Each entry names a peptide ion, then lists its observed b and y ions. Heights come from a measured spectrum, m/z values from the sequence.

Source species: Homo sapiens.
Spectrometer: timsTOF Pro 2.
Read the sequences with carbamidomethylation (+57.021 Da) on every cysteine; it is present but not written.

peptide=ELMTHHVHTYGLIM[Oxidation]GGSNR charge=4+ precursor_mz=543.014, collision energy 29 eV
433.215:47.6 = y4
490.237:35.7 = y5
612.281:43.0 = b5
625.293:54.9 = b10^2
637.272:61.9 = y6
653.804:100.0 = b11^2
710.346:44.8 = b12^2
710.854:31.1 = y13^2
1420.700:42.7 = y13

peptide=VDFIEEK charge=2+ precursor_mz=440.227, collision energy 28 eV
276.155:37.4 = y2
405.198:31.6 = y3
518.282:38.0 = y4
665.350:77.5 = y5
780.377:100.0 = y6

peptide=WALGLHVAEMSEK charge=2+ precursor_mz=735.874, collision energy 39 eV
363.187:50.7 = y3
428.229:100.0 = b4
541.313:82.8 = b5
623.271:62.0 = y5
678.372:56.7 = b6
694.308:27.6 = y6
777.441:57.5 = b7
793.376:52.2 = y7
930.435:53.7 = y8
977.520:76.9 = b9
1100.541:98.5 = y10
1195.593:91.8 = b11
1213.625:68.7 = y11
1284.662:58.9 = y12
1324.635:99.3 = b12

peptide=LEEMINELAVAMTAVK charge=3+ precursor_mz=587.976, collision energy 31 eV
372.177:89.7 = b3
418.266:26.6 = y4
503.217:33.6 = b4
549.307:31.1 = y5
616.301:33.0 = b5
620.344:100.0 = y6
719.412:31.7 = y7
730.344:33.3 = b6
790.449:23.4 = y8
859.387:33.0 = b7
903.533:28.2 = y9
1032.576:27.6 = y10
1043.508:34.3 = b9
1146.619:48.7 = y11
1213.613:29.5 = b11
1259.703:31.7 = y12